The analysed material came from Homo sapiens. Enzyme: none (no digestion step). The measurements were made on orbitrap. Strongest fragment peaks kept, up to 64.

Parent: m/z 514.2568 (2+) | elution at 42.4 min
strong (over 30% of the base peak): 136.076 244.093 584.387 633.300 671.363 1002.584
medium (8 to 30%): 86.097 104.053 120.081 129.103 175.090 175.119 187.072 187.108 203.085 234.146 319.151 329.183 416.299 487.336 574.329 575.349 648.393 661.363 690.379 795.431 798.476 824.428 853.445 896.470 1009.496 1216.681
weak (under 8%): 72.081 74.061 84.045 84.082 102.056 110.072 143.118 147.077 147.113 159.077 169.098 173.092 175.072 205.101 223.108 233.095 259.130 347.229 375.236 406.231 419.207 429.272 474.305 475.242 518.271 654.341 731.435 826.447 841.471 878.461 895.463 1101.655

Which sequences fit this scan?
SSYDTVISR (0.99)

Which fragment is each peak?
136.076 -> imm(Y) | 86.097 -> imm(L/I) | 175.119 -> y1 | 575.349 -> y5 | 690.379 -> y6 | 853.445 -> y7 | 147.077 -> a2 | 72.081 -> imm(V) | 474.305 -> y4 | 175.072 -> b2 | 375.236 -> y3 | 74.061 -> imm(T)

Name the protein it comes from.
Low-density lipoprotein receptor (LDLR, P01130), residues 463 to 471.

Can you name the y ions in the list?
y1, y3, y4, y5, y6 and y7.